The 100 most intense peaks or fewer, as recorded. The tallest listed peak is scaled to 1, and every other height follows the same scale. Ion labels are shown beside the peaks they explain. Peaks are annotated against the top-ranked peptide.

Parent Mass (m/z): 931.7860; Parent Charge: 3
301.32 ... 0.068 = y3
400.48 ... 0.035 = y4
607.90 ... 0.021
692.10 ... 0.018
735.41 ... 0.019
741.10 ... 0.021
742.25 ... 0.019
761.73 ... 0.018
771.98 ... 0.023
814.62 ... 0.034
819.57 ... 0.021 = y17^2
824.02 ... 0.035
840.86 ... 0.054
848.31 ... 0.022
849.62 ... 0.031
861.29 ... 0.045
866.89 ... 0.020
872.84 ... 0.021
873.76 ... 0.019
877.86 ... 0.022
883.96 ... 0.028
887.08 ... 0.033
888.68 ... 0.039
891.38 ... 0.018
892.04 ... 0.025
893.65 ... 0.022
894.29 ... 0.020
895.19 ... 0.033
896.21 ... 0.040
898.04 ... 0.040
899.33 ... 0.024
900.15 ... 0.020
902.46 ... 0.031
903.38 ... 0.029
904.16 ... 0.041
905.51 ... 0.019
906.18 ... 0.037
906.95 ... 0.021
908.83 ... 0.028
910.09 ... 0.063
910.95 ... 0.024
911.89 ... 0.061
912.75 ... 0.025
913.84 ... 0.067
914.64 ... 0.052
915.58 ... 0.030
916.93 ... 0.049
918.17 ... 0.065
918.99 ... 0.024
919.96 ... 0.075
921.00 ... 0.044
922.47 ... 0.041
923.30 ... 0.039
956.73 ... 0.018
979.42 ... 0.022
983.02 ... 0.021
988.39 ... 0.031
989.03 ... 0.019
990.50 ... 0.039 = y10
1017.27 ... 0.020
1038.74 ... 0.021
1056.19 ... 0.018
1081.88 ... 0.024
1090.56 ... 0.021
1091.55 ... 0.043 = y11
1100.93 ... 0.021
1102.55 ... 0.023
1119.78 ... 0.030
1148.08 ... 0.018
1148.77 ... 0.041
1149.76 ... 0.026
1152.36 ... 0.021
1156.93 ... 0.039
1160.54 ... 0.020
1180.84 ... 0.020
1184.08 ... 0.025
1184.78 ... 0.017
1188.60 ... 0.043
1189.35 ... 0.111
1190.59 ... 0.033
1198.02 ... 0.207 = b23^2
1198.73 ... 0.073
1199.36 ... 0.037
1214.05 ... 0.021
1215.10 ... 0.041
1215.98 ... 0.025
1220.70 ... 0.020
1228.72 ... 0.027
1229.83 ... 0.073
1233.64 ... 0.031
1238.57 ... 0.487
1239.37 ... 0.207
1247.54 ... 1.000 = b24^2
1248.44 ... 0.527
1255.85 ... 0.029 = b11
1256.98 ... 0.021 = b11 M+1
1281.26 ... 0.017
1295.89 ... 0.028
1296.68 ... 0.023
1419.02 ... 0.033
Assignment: VLIHQYEDTGVGSVM[+15.9949]GTGDGFDVVPGK
Probability correct: 99%
Chemical formula: C122H189N31O42S
Intensity explained: 27%
Cleavages seen: 6 of 26
Measured neutral mass: 2792.336 Da
Order not fixed by the main ion series: V1-G10, G12-G16, G18-V23, P25-K27

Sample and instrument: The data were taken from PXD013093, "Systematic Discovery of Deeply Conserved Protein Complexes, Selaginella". Derived from Selaginella moellendorffii. Proteolysis: trypsin. Acquired on Orbitrap Fusion Lumos. Fragment m/z values are accurate only to about 0.5.